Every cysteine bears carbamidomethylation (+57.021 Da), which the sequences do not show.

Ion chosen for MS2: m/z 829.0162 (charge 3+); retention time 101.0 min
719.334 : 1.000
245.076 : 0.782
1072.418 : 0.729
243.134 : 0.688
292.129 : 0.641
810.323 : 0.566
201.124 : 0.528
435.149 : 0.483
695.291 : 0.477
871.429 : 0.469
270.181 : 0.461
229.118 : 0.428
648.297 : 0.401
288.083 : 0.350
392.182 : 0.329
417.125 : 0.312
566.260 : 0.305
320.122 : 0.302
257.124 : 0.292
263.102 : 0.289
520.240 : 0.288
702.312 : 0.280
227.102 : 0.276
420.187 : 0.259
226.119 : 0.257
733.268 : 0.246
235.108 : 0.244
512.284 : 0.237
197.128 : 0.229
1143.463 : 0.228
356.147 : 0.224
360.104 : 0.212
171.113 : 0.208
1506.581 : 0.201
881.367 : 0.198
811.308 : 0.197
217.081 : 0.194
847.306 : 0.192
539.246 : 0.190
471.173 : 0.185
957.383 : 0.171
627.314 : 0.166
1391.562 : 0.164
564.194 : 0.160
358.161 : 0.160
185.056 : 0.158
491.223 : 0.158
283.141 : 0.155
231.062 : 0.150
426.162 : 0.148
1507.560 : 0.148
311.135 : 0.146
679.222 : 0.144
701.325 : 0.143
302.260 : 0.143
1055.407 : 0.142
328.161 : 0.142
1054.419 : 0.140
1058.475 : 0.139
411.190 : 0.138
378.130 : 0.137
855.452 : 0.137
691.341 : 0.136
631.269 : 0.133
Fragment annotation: y6 at 695.29, y7 +D at 810.32, y8 +F at 957.38, y9 +D at 1072.42, b2 +DL at 229.12, b3 +Y at 392.18, b4 +Q at 520.24, b5 +Q at 648.30, b6 +A at 719.33, y2-18 at 243.13, y3-18 at 358.16, b5-17 at 631.27, b6-18 at 701.33, b6-17 at 702.31, a2 at 201.12, a6 at 691.34, internal-PQG at 283.14, internal-GDD at 288.08, internal-DFG at 320.12, internal-QQA at 328.16, internal-PEE at 356.15, internal-DDE at 360.10, internal-DFD at 378.13, internal-GDDE at 417.13, internal-YQQ at 420.19, internal-DFGD at 435.15, internal-PEED at 471.17, internal-YQQA at 491.22, internal-PQGGPE at 566.26, internal-PEEDFD at 733.27
Best match: DLYQQAPQGGPEEDFDFGDDEL (prob. 0.90)
PTMs: none
Elemental formula: C108H149N25O43
Calculated monoisotopic mass: 2484.0241 Da
Precursor mass error: +1.1 ppm
Organism: Ectocarpus siliculosus

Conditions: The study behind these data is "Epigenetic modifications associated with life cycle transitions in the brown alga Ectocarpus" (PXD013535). Species sampled: Ectocarpus siliculosus. Experimental condition: strain: Ec32; material: histones from isolated nuclei; extract: acid-extracted histones, SDS-PAGE gel band, protease digest. Protease: trypsin. Fragment spectra were generated by HCD and measured on Q Exactive HF-X.